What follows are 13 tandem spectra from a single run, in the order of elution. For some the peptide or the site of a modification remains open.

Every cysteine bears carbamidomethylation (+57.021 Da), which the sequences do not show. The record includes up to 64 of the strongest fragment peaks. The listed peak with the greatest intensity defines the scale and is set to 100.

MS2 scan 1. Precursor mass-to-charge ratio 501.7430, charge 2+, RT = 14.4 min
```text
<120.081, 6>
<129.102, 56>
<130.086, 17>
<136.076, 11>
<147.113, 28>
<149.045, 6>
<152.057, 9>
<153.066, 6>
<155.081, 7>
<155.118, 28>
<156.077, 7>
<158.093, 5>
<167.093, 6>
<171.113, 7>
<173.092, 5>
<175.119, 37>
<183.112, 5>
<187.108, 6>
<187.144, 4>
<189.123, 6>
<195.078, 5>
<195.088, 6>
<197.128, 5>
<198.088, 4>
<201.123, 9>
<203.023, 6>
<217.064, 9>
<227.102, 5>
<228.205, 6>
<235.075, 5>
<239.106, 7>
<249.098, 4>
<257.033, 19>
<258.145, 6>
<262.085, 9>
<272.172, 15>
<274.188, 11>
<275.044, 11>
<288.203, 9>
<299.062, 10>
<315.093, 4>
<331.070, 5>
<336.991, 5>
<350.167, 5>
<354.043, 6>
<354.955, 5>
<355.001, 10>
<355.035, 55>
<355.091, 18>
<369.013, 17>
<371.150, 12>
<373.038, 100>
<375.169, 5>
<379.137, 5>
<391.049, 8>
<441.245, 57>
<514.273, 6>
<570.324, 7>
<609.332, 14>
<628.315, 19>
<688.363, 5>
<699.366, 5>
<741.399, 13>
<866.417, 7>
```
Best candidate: M[Oxidation]NLNQNPR - favoured
Peak annotations: 175.119 y1, 272.172 y2, 514.273 y4, 628.315 y5, 741.399 y6, 262.085 b2, 375.169 b3, 158.093 y1-NH3, 198.088 b2-CH4SO

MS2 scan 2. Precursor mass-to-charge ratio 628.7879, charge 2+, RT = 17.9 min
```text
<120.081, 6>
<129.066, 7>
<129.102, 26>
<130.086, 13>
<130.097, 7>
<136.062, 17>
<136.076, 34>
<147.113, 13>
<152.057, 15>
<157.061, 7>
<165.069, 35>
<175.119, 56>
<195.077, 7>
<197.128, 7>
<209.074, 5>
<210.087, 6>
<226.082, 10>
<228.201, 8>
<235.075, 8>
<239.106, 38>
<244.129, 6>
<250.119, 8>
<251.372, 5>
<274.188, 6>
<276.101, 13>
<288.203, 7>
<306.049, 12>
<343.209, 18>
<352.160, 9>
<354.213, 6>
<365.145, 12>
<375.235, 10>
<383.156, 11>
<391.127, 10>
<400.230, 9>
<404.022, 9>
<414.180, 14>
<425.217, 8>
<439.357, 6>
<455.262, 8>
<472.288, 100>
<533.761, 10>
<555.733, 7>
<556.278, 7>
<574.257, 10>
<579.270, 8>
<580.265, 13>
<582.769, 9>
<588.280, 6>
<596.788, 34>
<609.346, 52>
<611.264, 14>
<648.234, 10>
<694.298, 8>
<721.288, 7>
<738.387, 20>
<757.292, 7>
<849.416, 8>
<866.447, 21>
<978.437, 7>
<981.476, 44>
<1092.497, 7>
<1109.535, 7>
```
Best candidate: M[Oxidation]QDQEHPSIR - secure
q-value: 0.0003
Species: Homo sapiens
Peak annotations: 175.119 y1, 288.203 y2, 375.235 y3, 472.288 y4, 609.346 y5, 738.387 y6, 866.447 y7, 981.476 y8, 1109.535 y9, 276.101 b2, 391.127 b3, 648.234 b5, 455.262 y4-NH3, 849.416 y7-NH3, 425.217 y7-NH3^2+, 1092.497 y9-NH3, 721.288 b6-CH4SO, 596.788 prec-CH4SO^2+

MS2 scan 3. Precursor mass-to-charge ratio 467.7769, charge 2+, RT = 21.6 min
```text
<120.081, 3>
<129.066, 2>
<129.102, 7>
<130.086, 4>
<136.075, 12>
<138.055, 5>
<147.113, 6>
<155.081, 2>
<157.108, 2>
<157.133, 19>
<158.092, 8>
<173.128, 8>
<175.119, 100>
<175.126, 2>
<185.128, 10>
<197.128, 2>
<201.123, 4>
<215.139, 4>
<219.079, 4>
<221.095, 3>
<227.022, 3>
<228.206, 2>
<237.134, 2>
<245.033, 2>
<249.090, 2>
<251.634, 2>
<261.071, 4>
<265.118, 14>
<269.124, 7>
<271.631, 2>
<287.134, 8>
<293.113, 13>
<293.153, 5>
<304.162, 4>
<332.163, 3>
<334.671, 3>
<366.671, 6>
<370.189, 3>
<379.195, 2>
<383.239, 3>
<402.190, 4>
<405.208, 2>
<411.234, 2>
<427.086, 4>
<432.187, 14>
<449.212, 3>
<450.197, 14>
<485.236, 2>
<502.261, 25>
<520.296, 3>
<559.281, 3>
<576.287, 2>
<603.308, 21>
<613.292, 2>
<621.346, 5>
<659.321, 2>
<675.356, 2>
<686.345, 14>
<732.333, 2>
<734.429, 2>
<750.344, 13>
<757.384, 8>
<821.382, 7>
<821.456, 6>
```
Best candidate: ISITHHVK - probable
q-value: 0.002
Species: Homo sapiens
Peak annotations: 147.113 y1, 383.239 y3, 520.296 y4, 621.346 y5, 734.429 y6, 821.456 y7, 411.234 y7^2+, 201.123 b2, 129.102 y1-H2O, 130.086 y1-NH3, 173.128 a2

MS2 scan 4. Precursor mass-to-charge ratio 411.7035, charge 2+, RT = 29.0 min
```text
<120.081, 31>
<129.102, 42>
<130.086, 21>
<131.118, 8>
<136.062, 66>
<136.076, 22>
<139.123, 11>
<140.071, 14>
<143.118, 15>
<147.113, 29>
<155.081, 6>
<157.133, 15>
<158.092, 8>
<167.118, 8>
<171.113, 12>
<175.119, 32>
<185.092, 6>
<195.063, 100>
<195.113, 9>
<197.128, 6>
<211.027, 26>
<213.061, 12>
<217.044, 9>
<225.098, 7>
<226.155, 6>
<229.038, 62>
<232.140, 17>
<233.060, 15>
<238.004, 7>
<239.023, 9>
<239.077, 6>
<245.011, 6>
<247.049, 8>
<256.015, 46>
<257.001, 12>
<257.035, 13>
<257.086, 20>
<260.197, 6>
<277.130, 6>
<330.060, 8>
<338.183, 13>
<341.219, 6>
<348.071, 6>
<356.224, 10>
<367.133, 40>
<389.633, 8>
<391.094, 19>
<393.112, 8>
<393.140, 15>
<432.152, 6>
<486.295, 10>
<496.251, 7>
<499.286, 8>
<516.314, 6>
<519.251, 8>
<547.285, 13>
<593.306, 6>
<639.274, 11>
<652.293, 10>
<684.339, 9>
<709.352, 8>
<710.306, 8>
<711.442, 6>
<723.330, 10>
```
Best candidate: VAAEDW[Trp->Kynurenin]K - outside chance; or VAGKCCK - outside chance
Peak annotations, assuming the first: 147.113 y1, 652.293 y5, 723.330 y6, 171.113 b2, 129.102 y1-H2O, 130.086 y1-NH3, 143.118 a2

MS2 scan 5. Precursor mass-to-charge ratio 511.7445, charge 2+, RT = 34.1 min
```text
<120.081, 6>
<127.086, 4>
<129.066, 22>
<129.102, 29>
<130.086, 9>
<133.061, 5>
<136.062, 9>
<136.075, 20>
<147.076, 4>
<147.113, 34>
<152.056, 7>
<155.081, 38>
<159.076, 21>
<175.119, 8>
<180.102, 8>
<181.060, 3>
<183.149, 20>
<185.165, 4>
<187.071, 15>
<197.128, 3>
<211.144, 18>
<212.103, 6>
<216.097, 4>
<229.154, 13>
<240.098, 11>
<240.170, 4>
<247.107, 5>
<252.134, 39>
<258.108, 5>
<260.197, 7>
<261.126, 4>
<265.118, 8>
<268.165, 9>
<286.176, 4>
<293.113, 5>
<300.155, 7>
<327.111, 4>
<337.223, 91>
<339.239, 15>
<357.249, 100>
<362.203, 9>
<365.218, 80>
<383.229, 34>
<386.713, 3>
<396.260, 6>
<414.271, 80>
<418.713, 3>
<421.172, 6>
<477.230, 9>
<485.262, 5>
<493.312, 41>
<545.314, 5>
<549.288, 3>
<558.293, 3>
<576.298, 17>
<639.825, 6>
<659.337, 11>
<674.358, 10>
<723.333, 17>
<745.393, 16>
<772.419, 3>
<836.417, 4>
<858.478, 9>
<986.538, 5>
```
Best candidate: DALM[Oxidation]VDSQK - probable
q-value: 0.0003
Species: Homo sapiens
Peak annotations: 147.113 y1, 362.203 y3, 477.230 y4, 576.298 y5, 723.333 y6, 836.417 y7, 418.713 y7^2+, 187.071 b2, 300.155 b3, 129.102 y1-H2O, 130.086 y1-NH3, 558.293 y5-H2O, 659.337 y6-CH4SO, 772.419 y7-CH4SO, 386.713 y7-CH4SO^2+, 159.076 a2

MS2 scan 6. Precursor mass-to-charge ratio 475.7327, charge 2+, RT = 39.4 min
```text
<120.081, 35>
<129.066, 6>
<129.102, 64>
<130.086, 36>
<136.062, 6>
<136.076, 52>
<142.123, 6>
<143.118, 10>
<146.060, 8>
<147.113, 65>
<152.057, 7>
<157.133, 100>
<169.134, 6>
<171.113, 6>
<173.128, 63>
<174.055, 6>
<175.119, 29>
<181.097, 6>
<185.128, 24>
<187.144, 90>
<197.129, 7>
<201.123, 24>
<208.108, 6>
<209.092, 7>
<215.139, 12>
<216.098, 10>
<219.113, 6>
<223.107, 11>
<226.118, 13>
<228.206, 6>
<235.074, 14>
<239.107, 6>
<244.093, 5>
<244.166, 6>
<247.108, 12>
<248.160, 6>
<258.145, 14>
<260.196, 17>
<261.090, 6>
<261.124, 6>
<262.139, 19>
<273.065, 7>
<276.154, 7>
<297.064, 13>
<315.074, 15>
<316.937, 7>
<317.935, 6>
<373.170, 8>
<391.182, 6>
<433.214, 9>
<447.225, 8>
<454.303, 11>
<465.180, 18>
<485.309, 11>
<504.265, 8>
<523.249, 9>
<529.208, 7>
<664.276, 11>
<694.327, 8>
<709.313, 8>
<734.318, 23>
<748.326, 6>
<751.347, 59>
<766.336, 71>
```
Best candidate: ALGGEGW[Trp->Kynurenin]EK - probable
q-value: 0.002
Species: Homo sapiens
Peak annotations: 147.113 y1, 276.154 y2, 523.249 y4, 709.313 y6, 766.336 y7, 185.128 b2, 129.102 y1-H2O, 130.086 y1-NH3, 258.145 y2-H2O, 748.326 y7-H2O, 157.133 a2, 244.093 internal GGE

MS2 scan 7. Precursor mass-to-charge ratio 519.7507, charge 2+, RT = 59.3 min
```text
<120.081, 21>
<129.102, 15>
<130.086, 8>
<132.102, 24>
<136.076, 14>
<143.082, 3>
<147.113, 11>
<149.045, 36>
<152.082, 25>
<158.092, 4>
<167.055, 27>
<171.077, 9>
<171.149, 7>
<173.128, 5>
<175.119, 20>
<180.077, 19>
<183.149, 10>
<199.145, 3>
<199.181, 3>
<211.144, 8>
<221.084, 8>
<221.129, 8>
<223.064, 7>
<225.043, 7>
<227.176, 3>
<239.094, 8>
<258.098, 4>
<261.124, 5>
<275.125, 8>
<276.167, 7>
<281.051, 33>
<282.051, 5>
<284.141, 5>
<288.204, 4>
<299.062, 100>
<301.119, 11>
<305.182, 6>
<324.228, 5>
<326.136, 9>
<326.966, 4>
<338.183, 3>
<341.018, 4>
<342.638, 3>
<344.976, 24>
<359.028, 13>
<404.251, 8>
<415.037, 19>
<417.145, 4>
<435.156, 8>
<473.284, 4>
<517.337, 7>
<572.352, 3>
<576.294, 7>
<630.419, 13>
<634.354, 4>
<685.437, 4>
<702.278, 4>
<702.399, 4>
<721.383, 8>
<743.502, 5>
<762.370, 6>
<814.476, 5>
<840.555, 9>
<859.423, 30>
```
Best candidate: [Acetyl]-HPWICQR - uncertain
Peak annotations: 175.119 y1, 762.370 y5, 859.423 y6, 180.077 b1, 576.294 b4, 158.092 y1-NH3, 152.082 a1

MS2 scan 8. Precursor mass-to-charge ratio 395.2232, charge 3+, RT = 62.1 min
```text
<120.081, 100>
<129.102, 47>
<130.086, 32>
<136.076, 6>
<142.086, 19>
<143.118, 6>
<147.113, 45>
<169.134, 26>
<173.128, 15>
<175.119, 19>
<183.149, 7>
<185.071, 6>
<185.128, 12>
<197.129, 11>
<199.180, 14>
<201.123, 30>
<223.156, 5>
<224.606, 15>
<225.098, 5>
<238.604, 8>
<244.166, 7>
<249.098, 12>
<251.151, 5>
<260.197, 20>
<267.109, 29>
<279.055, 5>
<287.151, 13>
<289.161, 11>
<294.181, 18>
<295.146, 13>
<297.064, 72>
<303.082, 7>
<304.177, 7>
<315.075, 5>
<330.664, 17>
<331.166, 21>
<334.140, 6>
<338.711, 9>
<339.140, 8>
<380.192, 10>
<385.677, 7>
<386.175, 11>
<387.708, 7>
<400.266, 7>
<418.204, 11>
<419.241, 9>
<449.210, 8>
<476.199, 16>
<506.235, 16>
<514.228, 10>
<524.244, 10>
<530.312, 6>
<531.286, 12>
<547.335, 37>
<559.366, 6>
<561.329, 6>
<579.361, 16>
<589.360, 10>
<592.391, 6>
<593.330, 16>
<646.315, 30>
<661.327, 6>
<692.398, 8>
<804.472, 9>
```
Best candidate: [Acetyl]-SHISGIFRPK - probable
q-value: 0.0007
Species: Homo sapiens
Peak annotations: 147.113 y1, 244.166 y2, 400.266 y3, 547.335 y4, 804.472 y7, 267.109 b2, 380.192 b3, 524.244 b5, 129.102 y1-H2O, 130.086 y1-NH3, 530.312 y4-NH3, 249.098 b2-H2O, 449.210 b4-H2O, 506.235 b5-H2O, 120.081 imm F

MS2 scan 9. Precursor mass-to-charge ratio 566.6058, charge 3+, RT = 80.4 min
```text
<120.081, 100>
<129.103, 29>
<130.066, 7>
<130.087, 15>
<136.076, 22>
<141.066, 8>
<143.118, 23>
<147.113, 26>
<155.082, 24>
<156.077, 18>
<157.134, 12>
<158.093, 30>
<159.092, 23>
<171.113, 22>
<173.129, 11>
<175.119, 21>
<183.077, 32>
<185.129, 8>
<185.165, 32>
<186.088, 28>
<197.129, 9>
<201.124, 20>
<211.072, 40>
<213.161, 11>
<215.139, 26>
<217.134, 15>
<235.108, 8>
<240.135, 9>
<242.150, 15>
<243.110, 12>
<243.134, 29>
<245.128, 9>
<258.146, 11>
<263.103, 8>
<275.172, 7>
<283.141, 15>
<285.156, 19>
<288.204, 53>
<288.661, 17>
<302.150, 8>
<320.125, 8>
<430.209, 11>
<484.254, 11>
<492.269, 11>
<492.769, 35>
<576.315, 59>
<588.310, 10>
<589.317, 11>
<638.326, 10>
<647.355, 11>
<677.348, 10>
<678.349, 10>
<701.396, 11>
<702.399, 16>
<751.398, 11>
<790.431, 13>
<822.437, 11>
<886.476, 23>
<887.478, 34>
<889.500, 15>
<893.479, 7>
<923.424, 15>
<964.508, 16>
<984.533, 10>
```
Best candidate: NAVGQM[Oxidation]ATDFAPGFQK - favoured
Peak annotations: 147.113 y1, 275.172 y2, 240.135 y4^2+, 576.315 y5, 288.661 y5^2+, 647.355 y6, 186.088 b2, 285.156 b3, 129.103 y1-H2O, 130.087 y1-NH3, 258.146 y2-NH3, 158.093 a2, 302.150 internal PGF, 430.209 internal PGFQ, 120.081 imm F

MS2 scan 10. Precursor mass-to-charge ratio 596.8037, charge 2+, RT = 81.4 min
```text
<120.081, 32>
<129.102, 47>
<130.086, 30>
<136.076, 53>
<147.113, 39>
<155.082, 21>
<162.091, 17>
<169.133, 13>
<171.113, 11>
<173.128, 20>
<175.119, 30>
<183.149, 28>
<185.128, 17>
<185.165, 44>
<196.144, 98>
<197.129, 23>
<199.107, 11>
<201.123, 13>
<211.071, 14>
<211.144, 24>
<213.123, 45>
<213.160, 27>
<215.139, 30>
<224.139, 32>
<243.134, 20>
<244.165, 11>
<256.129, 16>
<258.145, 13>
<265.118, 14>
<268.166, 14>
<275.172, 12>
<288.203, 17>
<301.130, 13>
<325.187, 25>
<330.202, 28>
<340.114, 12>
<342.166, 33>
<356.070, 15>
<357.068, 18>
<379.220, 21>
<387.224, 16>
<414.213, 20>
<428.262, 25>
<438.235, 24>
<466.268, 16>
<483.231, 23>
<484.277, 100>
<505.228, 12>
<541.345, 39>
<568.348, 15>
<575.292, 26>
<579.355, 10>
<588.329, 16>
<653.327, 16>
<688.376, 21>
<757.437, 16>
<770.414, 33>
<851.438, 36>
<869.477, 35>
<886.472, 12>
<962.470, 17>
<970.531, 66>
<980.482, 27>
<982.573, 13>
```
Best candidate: [Acetyl]-GIEYLHYQK - probable
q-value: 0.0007
Species: Homo sapiens
Peak annotations: 147.113 y1, 275.172 y2, 438.235 y3, 575.292 y4, 688.376 y5, 851.438 y6, 980.482 y7, 213.123 b2, 342.166 b3, 505.228 b4, 129.102 y1-H2O, 130.086 y1-NH3, 258.145 y2-NH3, 962.470 y7-H2O, 185.128 a2, 414.213 internal YLH, 136.076 imm Y

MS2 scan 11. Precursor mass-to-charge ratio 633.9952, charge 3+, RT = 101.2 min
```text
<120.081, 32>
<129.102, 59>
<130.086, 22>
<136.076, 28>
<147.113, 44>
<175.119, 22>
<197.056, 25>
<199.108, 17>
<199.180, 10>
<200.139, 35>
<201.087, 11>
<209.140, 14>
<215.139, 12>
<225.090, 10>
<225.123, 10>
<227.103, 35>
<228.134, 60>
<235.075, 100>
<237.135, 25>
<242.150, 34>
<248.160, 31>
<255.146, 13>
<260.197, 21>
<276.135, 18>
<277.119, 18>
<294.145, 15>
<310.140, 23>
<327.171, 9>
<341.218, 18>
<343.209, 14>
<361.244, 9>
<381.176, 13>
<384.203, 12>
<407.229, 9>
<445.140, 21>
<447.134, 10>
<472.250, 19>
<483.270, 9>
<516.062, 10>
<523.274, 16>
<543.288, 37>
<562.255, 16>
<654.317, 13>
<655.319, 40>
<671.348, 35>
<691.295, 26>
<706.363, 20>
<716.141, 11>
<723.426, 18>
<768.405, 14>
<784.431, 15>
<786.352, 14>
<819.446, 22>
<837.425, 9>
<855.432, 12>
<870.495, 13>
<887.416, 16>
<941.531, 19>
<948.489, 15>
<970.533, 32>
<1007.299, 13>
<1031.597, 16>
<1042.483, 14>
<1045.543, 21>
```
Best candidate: HVFVGDLSPEITTEDIK - secure
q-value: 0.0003
Peak annotations: 147.113 y1, 260.197 y2, 706.363 y6, 819.446 y7, 948.489 y8, 1045.543 y9, 523.274 y9^2+, 237.135 b2, 384.203 b3, 483.270 b4, 655.319 b6, 768.405 b7, 855.432 b8, 129.102 y1-H2O, 130.086 y1-NH3, 837.425 b8-H2O, 209.140 a2, 120.081 imm F

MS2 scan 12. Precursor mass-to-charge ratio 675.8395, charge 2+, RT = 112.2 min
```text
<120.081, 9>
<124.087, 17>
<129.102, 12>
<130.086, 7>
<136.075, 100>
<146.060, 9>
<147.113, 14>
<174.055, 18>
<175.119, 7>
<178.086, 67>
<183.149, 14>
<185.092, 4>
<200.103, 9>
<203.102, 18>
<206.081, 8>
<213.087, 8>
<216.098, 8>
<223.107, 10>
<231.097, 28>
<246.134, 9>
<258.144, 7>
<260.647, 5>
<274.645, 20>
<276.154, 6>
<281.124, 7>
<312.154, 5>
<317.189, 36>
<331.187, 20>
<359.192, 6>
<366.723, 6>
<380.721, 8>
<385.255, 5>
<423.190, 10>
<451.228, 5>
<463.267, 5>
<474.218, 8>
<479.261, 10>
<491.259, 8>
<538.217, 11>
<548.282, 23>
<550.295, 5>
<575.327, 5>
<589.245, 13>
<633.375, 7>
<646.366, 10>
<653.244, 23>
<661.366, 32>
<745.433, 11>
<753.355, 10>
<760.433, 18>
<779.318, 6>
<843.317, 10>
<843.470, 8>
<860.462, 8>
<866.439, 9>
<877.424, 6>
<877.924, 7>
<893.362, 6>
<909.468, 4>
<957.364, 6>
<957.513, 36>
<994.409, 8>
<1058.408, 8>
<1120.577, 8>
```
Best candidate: TEYPDVAW[Trp->Kynurenin]PLR - probable
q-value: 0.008
Species: Homo sapiens
Peak annotations: 175.119 y1, 385.255 y3, 575.327 y4, 646.366 y5, 745.433 y6, 860.462 y7, 957.513 y8, 479.261 y8^2+, 1120.577 y9, 231.097 b2, 213.087 b2-H2O, 203.102 a2, 312.154 internal PDV, 136.075 imm Y

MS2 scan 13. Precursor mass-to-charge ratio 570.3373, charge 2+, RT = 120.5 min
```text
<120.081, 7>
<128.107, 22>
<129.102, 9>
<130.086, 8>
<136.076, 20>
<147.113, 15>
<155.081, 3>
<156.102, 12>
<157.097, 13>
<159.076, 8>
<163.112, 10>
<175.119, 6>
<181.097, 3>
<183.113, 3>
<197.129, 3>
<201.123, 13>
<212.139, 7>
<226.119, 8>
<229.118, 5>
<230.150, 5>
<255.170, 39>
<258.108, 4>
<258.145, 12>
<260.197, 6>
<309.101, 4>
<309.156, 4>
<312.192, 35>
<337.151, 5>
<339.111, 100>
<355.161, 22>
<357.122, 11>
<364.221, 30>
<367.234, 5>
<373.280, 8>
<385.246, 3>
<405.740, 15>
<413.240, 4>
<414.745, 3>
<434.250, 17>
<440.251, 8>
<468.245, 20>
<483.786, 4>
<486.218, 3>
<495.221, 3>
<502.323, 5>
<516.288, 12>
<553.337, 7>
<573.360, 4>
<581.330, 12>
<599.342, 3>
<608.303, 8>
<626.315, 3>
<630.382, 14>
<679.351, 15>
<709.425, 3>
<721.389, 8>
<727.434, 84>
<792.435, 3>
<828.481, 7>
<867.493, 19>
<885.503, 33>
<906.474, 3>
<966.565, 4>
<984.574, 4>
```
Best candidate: [Acetyl]-LVGTPGAELLK - probable
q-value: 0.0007
Species: Homo sapiens
Peak annotations: 147.113 y1, 260.197 y2, 373.280 y3, 502.323 y4, 573.360 y5, 630.382 y6, 727.434 y7, 364.221 y7^2+, 828.481 y8, 414.745 y8^2+, 885.503 y9, 984.574 y10, 156.102 b1, 255.170 b2, 312.192 b3, 413.240 b4, 129.102 y1-H2O, 130.086 y1-NH3, 709.425 y7-H2O, 405.740 y8-H2O^2+, 867.493 y9-H2O, 434.250 y9-H2O^2+, 966.565 y10-H2O, 483.786 y10-H2O^2+, 128.107 a1, 385.246 a4, 155.081 internal PG, 157.097 internal VG, 159.076 internal GT, 226.119 internal PGA, 258.108 internal GAE, 258.145 internal VGT, 355.161 internal PGAE, 468.245 internal PGAEL, 581.330 internal PGAELL

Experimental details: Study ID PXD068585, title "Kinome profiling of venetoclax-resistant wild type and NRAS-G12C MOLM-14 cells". The sample is from Homo sapiens. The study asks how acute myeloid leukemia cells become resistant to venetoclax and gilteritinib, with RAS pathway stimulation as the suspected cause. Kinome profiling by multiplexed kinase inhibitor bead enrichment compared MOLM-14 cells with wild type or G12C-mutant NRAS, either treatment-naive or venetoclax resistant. The sample: strain: MOLM-14; material: cells; genotype: NRAS G12C; extract: multiplexed kinase inhibitor bead enrichment. Digestion was done with trypsin. Recorded with HCD fragmentation (instrument: Q Exactive HF).